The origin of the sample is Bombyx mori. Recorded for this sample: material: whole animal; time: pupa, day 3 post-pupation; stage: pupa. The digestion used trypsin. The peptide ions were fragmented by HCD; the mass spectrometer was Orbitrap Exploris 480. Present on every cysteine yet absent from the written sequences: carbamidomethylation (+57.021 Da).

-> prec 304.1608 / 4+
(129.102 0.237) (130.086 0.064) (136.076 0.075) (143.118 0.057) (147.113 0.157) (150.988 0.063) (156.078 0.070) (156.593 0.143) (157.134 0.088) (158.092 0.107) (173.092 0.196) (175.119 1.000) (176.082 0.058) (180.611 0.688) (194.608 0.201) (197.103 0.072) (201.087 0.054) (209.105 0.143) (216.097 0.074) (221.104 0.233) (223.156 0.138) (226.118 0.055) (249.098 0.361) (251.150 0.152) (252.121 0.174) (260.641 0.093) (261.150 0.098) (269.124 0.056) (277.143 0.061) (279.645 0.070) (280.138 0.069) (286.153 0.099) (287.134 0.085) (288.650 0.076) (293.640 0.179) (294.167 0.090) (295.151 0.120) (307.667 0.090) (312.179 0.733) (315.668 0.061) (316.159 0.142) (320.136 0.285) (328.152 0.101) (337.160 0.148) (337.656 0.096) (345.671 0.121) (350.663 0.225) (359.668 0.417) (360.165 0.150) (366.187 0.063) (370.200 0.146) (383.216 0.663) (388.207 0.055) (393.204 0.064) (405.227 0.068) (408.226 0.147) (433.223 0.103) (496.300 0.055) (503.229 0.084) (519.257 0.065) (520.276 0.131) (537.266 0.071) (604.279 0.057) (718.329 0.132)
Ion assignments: 175.119 is y1 +R; 312.179 is y2 +H; 156.593 is y2^2; 383.216 is y3 +A; 496.300 is y4 +I; 251.150 is b2 +HL; 388.207 is b3 +H; 194.608 is b3^2; 252.121 is b4^2 +D; 604.279 is b5 +T; 718.329 is b6 +N; 359.668 is b6^2; 158.092 is y1-NH3; 294.167 is y2-H2O; 295.151 is y2-NH3; 366.187 is y3-NH3; 370.200 is b3-H2O; 293.640 is b5-H2O^2; 350.663 is b6-H2O^2; 223.156 is a2; 209.105 is int(AH); 216.097 is int(TN)
Hits:
1) HLHDTNIAHR (confidence 0.99)
Mods: none; Formula: C51H80N20O15; Mass error: +2.4 ppm; Cleavages seen: 8 of 9; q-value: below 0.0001; Stretches of unproven order: H1-L2